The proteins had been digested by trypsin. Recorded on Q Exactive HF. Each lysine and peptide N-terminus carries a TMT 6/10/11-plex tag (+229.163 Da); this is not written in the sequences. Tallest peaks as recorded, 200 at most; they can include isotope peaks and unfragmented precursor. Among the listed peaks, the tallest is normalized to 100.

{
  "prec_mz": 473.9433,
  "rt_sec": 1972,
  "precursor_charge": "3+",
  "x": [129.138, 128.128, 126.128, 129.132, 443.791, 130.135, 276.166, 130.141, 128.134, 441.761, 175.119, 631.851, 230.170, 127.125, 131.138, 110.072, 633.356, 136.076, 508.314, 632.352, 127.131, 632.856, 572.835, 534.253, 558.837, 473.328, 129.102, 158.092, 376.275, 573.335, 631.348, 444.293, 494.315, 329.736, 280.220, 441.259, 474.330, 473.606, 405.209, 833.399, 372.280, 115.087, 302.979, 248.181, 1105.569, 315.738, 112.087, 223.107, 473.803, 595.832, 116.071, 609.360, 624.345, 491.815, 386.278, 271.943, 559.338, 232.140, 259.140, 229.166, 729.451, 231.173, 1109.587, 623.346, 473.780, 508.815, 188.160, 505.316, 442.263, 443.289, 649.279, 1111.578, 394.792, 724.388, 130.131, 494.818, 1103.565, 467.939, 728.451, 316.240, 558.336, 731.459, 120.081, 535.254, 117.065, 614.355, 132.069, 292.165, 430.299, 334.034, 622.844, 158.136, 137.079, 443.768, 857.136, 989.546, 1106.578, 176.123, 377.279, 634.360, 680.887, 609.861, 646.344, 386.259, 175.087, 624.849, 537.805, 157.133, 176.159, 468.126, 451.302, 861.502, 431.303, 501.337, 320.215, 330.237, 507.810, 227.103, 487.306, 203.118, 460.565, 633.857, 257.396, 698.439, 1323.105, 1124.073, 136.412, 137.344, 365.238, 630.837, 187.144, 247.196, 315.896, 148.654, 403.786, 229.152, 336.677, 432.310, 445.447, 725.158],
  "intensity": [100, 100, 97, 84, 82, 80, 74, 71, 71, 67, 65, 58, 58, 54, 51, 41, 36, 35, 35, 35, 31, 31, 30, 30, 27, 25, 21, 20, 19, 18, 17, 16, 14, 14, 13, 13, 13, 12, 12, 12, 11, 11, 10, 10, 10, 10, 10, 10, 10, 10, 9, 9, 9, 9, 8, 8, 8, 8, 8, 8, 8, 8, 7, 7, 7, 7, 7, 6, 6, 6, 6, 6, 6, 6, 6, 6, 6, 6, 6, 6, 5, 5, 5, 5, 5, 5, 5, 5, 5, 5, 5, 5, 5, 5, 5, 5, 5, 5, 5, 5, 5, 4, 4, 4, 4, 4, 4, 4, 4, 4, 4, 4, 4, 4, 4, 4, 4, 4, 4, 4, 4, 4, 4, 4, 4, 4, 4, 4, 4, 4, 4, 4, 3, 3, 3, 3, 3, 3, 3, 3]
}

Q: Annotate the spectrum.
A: 175.119 y1, 276.166 y2, 405.209 y3, 534.253 y4, 649.279 y5, 833.399 y7, 329.736 b2 2+, 386.278 b3 2+, 443.791 b4 2+, 508.314 b5 2+, 572.835 b6 2+, 158.092 y1-NH3, 259.140 y2-NH3, 614.355 b7-H2O 2+, 467.939 p-H2O 3+, 112.087 Imm-R-NH3, 230.170 intact tag, 126.128 tag reporter, 127.125 tag reporter, 127.131 tag reporter, 128.128 tag reporter, 128.134 tag reporter, 129.132 tag reporter, 129.138 tag reporter, 130.131 tag reporter, 130.135 tag reporter, 130.141 tag reporter, 131.138 tag reporter, 176.123 y1 isotope, 231.173 intact tag isotope, 330.237 b2 2+ isotope, 444.293 b4 2+ isotope, 508.815 b5 2+ isotope, 535.254 y4 isotope, 573.335 b6 2+ isotope

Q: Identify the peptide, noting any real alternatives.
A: KALDEETR (prob. 99%)

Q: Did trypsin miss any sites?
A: n = 1; after K1.

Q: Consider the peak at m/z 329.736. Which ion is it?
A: The ion at m/z 329.736 is b2 2+, corresponding to the first 2 residues (KA), charge 2+.

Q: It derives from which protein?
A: Myosin-11 (MYH11, A0A5F5PQB1), residues 1188 to 1195.

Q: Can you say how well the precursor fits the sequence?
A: Calculation gives m/z 473.9451, hence an error of -3.8 ppm.